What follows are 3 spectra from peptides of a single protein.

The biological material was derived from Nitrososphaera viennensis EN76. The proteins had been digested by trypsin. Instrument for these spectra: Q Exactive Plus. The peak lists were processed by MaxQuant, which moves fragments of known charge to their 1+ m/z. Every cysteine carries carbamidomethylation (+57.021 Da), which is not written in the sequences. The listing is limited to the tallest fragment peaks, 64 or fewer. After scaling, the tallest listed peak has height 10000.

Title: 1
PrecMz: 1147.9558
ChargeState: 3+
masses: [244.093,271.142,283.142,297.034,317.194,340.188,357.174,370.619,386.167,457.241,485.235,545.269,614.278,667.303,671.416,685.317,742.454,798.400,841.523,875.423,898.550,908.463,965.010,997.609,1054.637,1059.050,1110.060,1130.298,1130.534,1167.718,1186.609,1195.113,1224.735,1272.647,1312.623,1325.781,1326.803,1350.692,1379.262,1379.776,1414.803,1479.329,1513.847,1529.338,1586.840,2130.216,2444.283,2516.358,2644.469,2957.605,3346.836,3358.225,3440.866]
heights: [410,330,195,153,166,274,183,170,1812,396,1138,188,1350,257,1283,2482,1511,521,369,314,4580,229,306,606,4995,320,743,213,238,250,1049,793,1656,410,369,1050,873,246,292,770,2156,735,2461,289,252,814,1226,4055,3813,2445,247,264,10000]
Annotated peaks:
- 317.194: y3+
- 671.416: y7+
- 742.454: y8+
- 841.523: y9+
- 898.550: y10+
- 997.609: y11+
- 1054.637: y12+
- 1167.718: y13+
- 1224.735: y14+
- 1325.781: y15+
- 1513.847: y17+
- 2130.216: y22+
- 2516.358: y26+
- 2644.469: y27+
- 1379.262: y28++
- 1414.803: y29++
- 2957.605: y30+
- 1479.329: y30++
- 271.142: b3+
- 386.167: b4+
- 485.235: b5+
- 614.278: b6+
- 685.317: b7+
- 798.400: b8+
- 1312.623: b13+
- 908.463: b17++
- 965.010: b18++
- 1059.050: b20++
- 1272.647: b25++
- 1350.692: b27++
- 667.303: b7-H2O+
- 457.241: a5+
- 244.093: int QD
- 1379.776: y28++ M+1
Proposed sequence: AAQDVEAIKAEADRAYLIGMTGIGVGVAGIAIAAR
Probability correct: 99%

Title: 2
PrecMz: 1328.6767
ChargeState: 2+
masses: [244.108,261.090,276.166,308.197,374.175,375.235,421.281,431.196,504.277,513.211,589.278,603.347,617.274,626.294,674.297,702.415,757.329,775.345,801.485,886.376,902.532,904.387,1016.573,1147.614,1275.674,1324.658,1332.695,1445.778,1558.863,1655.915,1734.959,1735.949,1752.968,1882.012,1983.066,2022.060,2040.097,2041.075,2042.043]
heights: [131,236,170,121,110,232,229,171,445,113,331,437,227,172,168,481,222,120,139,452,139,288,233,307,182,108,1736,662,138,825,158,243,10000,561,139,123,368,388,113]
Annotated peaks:
- 276.166: y2+
- 375.235: y3+
- 504.277: y4+
- 603.347: y5+
- 702.415: y6+
- 801.485: y7+
- 902.532: y8+
- 1016.573: y9+
- 1147.614: y10+
- 1275.674: y11+
- 1332.695: y12+
- 1445.778: y13+
- 1558.863: y14+
- 1655.915: y15+
- 1752.968: y16+
- 1882.012: y17+
- 1983.066: y18+
- 2040.097: y19+
- 261.090: b2+
- 374.175: b3+
- 431.196: b4+
- 617.274: b5+
- 674.297: b6+
- 775.345: b7+
- 904.387: b8+
- 1324.658: b12+
- 1734.959: y16-H2O+
- 1735.949: y16-NH3+
- 2022.060: y19-H2O+
- 757.329: b7-H2O+
- 886.376: b8-H2O+
- 589.278: a5+
- 244.108: int GW
- 308.197: int PPL
- 421.281: int PPLL
Proposed sequence: MELGWGTEPPLLGQMNTVVVEVTR
Probability correct: 99%

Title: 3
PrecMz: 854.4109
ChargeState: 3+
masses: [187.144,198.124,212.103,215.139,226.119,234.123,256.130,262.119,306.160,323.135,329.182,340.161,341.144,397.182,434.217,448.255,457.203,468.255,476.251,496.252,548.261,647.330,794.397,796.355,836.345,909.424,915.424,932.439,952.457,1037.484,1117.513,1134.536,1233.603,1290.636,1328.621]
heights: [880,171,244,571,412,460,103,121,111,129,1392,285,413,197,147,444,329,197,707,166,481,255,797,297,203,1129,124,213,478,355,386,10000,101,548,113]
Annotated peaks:
- 306.160: y2+
- 434.217: y3+
- 548.261: y4+
- 647.330: y5+
- 794.397: y6+
- 909.424: y7+
- 1037.484: y8+
- 1134.536: y9+
- 1233.603: y10+
- 1290.636: y11+
- 215.139: b2+
- 329.182: b3+
- 476.251: b4+
- 932.439: b9+
- 1328.621: b13+
- 1117.513: y9-NH3+
- 915.424: b9-NH3+
- 187.144: a2+
- 448.255: a4+
- 198.124: int PQ-CO
- 212.103: int NP
- 226.119: int PQ
- 234.123: int NF-CO
- 256.130: int PAS
- 262.119: int NF
- 340.161: int PNQ
- 341.144: int PQD
- 397.182: int PNQG
- 457.203: int PASSN
- 496.252: int PNQGV
Proposed sequence: TLNFPASSNPNQGVPQDFVNQMR
Probability correct: 99%

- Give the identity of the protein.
  Uncharacterized protein (NVIE_014340, A0A060HK50).

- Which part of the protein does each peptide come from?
  MELGWGTEPPLLGQMNTVVVEVTR (41-64), TLNFPASSNPNQGVPQDFVNQMR (141-163), AAQDVEAIKAEADRAYLIGMTGIGVGVAGIAIAAR (190-224).

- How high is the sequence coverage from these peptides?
  Coverage 36% (82/230 residues).